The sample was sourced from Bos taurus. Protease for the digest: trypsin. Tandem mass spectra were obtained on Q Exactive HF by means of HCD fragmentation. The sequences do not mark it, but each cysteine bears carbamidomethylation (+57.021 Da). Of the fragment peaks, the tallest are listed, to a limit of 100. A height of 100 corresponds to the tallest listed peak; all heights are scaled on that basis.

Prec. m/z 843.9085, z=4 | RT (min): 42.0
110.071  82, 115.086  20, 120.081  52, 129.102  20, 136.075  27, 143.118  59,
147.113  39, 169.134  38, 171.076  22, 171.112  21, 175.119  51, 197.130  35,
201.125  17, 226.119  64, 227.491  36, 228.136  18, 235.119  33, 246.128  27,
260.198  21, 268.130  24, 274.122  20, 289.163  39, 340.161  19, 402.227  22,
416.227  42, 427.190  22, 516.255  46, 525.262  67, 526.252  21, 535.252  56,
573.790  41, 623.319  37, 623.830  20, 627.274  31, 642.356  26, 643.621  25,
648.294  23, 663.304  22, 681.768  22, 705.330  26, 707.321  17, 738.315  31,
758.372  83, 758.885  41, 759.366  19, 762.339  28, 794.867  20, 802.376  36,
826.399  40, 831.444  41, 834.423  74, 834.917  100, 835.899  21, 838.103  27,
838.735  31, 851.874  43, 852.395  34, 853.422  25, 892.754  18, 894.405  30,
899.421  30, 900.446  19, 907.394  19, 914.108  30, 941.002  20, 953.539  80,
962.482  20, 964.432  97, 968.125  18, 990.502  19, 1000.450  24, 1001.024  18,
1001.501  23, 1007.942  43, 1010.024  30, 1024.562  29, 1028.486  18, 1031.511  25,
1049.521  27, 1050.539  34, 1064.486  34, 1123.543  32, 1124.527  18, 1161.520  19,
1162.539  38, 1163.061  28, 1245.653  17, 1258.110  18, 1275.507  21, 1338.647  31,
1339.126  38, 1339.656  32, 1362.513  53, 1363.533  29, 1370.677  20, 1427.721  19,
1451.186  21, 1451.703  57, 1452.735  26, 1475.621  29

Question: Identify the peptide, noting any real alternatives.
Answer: VSIHSLGHMSPVLSPQNLLSCDTHNQQGCR
Assignment confidence: confident, 99%

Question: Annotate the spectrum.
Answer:
110.071 imm H
175.119 y1
340.161 internal PQN
416.227 b8++
516.255 b10-H2O++
525.262 b10++
573.790 b11++
623.319 b12++
648.294 y5
681.768 y11++
738.315 y12++
762.339 y6
794.867 y13++
831.444 b8
851.874 y14++
907.394 y15-NH3++
941.002 b18-NH3++
962.482 b9
964.432 y16++
1000.450 y8
1007.942 y17++
1031.511 b10-H2O
1049.521 b10
1064.486 y18++
1162.539 y20++
1245.653 b12
1275.507 y10
1362.513 y11
1427.721 b14-H2O
1475.621 y12

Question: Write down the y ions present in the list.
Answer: y1, y5, y6, y8, y10, y11, y12, y13, y14, y16, y17, y18 and y20.

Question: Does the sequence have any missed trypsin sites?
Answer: No site was missed.

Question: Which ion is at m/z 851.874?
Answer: The m/z 851.874 peak is y14++, meaning the last 14 residues (NLLSCDTHNQQGCR), charge 2+.